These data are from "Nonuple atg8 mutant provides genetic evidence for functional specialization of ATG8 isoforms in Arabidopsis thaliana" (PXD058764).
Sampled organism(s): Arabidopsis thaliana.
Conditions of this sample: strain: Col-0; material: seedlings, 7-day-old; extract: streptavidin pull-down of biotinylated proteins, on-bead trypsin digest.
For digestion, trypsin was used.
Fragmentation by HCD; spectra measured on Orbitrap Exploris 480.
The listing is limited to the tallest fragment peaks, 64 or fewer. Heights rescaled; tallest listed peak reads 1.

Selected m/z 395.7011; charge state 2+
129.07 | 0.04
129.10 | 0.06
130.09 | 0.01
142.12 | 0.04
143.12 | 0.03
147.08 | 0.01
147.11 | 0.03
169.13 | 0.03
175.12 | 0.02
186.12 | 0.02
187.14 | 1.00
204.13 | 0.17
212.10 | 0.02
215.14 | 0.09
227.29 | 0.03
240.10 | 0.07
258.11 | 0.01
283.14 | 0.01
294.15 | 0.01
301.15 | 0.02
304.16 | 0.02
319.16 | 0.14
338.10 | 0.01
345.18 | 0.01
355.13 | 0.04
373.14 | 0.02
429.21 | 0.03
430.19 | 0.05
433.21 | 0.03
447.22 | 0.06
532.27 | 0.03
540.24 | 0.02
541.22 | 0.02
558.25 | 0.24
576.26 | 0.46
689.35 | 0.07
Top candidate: TIEQDGK [0.99]
Mods: none | Formula: C32H55N9O14 | Error: +1.0 ppm | Bond coverage: 6 of 6 | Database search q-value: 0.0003 | Taxon: Arabidopsis thaliana | Neutral mass: 789.388 Da
Identified fragments: 147.11 is y1 | 204.13 is y2 | 319.16 is y3 | 447.22 is y4 | 576.26 is y5 | 689.35 is y6 | 345.18 is y6²⁺ | 215.14 is b2 | 129.10 is y1-H2O | 130.09 is y1-NH3 | 186.12 is y2-H2O | 301.15 is y3-H2O | 429.21 is y4-H2O | 430.19 is y4-NH3 | 558.25 is y5-H2O | 187.14 is a2 | 240.10 is internal EQ-H2O | 258.11 is internal EQ | 355.13 is internal EQD-H2O | 373.14 is internal EQD